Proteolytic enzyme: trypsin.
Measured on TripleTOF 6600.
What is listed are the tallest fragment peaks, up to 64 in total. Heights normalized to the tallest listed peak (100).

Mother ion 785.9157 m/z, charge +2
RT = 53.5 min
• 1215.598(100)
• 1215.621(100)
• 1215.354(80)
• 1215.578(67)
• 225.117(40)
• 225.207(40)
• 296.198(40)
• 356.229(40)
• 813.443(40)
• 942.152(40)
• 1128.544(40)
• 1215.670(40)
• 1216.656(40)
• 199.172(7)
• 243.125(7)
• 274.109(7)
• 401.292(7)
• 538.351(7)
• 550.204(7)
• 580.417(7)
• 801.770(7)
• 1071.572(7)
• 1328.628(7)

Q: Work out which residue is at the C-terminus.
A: R (arginine).

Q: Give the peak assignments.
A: 401.292 (y3 +ILR) | 538.351 (y4 +H) | 813.443 (y6 +FQ) | 1071.572 (y8 +EE) | 1128.544 (y9 +G) | 1215.621 (y10 +S) | 243.125 (b2 +[Acetyl]-SL) | 356.229 (b3 +I) | 225.117 (b2-18) | 274.109 (internal SGE)

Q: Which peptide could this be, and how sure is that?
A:
1. [Acetyl]-SLISGEEFQHILR - 99%